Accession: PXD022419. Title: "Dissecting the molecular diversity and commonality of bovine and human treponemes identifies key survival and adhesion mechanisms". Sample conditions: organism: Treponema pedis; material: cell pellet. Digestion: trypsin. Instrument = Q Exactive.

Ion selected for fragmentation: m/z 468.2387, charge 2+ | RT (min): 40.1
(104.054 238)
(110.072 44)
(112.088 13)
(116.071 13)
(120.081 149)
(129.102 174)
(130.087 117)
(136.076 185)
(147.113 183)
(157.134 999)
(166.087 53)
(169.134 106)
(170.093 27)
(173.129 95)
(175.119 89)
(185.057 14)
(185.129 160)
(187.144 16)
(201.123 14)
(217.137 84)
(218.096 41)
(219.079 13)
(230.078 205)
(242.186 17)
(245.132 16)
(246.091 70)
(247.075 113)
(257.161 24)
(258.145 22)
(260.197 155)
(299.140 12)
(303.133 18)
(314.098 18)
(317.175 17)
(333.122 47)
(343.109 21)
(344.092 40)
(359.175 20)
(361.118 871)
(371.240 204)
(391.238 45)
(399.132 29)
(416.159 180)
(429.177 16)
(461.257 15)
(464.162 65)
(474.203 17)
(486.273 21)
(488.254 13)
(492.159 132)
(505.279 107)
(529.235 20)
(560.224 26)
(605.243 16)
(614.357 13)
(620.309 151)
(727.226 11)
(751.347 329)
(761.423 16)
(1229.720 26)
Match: ALMDNMIK, very strong, 99%
Molecular formula: C39H70N10O12S2
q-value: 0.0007
Measured neutral mass: 934.463 Da
Order not fixed by the main ion series: A1-L2
Matched peaks:
| m/z | ion |
|---|---|
| 104.054 | imm. M |
| 129.102 | y1-H2O |
| 130.087 | y1-NH3 |
| 147.113 | y1 |
| 157.134 | a2 |
| 185.129 | b2 |
| 217.137 | internal LM-CO |
| 218.096 | internal NM-CO |
| 219.079 | internal MD-CO |
| 230.078 | internal DN |
| 242.186 | y2-H2O |
| 245.132 | internal LM |
| 246.091 | internal NM |
| 247.075 | internal MD |
| 260.197 | y2 |
| 359.175 | internal NMI |
| 361.118 | internal MDN |
| 391.238 | y3 |
| 474.203 | internal LMDN |
| 488.254 | y4-NH3 |
| 492.159 | internal MDNM |
| 505.279 | y4 |
| 620.309 | y5 |
| 751.347 | y6 |